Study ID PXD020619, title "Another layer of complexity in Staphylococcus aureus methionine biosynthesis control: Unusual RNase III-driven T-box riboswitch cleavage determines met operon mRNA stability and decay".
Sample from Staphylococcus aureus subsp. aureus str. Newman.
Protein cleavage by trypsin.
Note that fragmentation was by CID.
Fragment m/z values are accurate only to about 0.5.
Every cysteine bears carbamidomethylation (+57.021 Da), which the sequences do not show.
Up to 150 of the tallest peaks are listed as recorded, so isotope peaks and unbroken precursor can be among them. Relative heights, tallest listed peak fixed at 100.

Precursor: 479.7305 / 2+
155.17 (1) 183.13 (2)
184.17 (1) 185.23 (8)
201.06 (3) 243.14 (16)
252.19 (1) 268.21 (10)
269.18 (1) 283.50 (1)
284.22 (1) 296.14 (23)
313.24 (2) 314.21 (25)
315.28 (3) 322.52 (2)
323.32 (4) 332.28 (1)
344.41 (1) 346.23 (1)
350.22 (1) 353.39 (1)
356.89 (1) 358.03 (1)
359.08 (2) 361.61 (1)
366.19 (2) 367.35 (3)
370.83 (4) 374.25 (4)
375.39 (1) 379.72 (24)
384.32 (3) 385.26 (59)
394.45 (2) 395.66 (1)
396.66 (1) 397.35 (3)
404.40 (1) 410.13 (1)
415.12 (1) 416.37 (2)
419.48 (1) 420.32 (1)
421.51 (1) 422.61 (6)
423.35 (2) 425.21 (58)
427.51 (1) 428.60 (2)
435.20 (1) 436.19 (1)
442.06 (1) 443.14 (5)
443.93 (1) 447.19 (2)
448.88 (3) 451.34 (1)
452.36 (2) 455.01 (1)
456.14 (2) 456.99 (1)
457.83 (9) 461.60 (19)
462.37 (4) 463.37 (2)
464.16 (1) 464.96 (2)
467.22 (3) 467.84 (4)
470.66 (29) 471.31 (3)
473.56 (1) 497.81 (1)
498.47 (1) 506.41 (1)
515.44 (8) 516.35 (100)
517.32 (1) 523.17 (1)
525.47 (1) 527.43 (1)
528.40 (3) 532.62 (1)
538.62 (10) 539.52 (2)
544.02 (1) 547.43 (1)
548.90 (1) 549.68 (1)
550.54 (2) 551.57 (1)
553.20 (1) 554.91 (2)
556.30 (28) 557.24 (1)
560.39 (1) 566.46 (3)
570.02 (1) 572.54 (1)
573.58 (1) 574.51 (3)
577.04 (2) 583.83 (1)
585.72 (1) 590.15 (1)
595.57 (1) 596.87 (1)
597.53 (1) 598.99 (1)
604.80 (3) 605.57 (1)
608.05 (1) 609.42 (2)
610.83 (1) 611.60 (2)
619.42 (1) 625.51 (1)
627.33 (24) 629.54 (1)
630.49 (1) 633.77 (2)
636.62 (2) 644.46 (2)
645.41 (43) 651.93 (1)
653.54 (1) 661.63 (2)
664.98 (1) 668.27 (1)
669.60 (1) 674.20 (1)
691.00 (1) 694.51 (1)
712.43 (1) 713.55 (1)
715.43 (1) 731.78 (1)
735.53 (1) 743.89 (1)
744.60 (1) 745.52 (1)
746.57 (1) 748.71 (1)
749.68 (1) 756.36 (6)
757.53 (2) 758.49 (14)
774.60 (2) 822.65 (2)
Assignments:
- y_1+ +R[Label:13C(6)15N(4)], 185.23
- y_3+ +AE, 385.26
- y_4+ +M, 516.35
- y_5+ +E, 645.41
- y_6+ +L, 758.49
- y_6++, 379.72
- y_3-H2O+, 367.35
- b_2-H2O+, 183.13
- b_4-H2O+, 425.21
- b_5-H2O+, 556.30
- b_7-H2O+, 756.36
- b_3-H2O+ or y_2-H2O+, 296.14
- y_2+ or b_3+, 314.21
- b_6-H2O+ or y_5-H2O+, 627.33
- parent-H2O++, 470.66
- y_4+ 13C, 517.32
- b_5-H2O+ 13C, 557.24
- b_7-H2O+ 13C, 757.53
Best match: EALEMAER[Label:13C(6)15N(4)] [99%]
Modified residues: a heavy SILAC label on R8; Formula: C32[13C]6H65N7[15N]4O15S; Calculated mass: 957.4465 Da; Mass error: -0.1 ppm; Intensity explained: 63%; Backbone bonds with an ion: 5 of 7; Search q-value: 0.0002; Species: Staphylococcus aureus